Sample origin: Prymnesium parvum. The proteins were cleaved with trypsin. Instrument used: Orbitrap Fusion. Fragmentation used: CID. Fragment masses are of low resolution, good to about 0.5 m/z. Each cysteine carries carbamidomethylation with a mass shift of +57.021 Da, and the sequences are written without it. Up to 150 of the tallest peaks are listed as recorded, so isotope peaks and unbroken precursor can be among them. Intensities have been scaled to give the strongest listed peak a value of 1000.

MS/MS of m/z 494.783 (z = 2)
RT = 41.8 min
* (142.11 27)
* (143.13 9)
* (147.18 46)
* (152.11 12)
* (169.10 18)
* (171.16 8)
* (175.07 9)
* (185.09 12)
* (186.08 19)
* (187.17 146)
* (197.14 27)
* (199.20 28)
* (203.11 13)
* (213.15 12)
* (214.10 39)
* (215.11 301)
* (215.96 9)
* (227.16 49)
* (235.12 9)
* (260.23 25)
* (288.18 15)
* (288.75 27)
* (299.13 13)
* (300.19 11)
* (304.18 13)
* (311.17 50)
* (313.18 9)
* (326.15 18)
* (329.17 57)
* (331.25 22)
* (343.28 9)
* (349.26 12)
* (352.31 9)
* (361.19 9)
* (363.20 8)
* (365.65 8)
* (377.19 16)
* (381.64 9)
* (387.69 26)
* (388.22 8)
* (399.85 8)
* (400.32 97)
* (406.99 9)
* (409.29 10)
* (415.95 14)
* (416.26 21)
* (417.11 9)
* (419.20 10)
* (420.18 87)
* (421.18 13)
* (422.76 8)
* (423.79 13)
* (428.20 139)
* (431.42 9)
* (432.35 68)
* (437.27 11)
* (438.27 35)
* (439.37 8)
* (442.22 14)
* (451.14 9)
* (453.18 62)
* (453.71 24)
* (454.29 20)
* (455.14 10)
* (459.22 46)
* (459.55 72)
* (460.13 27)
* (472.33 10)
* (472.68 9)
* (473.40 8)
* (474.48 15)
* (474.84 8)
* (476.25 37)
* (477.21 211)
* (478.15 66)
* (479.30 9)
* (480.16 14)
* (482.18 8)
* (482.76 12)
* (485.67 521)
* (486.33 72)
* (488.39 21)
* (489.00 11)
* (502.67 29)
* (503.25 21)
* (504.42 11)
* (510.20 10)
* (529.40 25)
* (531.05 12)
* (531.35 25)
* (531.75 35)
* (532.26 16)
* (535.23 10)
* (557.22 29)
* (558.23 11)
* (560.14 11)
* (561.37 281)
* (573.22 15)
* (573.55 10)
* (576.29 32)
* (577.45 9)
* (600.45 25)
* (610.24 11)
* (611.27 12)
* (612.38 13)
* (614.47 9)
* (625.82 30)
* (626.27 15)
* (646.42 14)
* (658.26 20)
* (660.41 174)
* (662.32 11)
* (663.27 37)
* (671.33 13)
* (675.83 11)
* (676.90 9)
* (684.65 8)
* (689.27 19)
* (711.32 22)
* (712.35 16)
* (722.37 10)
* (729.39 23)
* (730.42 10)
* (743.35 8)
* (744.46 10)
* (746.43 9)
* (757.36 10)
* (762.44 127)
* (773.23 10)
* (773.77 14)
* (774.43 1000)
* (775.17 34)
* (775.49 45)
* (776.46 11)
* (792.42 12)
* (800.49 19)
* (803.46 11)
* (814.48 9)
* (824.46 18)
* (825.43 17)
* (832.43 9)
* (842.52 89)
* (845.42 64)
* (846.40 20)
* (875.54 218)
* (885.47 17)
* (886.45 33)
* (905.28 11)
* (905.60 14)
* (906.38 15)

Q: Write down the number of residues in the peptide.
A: The peptide has 9 residues.

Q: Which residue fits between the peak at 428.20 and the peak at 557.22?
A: That is a gap of 129.02, so it matches glutamate (E) (residue mass 129.04).

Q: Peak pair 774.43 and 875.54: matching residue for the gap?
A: The gap equals 101.11 and corresponds to threonine (T), which has a residue mass of 101.05.

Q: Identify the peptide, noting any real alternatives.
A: ITNVETAIK (confident)

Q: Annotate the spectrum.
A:
  147.18 y1 +K
  260.23 y2 +I
  331.25 y3 +A
  432.35 y4 +T
  561.37 y5 +E
  660.41 y6 +V
  774.43 y7 +N
  875.54 y8 +T
  438.27 y8^2
  215.11 b2 +IT
  329.17 b3 +N
  428.20 b4 +V
  557.22 b5 +E
  729.39 b7 +TA
  842.52 b8 +I
  197.14 b2-H2O
  311.17 b3-H2O
  711.32 b7-H2O
  187.17 a2
  400.32 a4
  485.67 parent-H2O^2
  558.23 b5 iso1
  730.42 b7 iso1

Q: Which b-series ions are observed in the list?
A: b2, b3, b4, b5, b7 and b8.

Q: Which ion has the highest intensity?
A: You are looking at y7 at m/z 774.43, which corresponds to the last 7 residues (NVETAIK), charge 1+.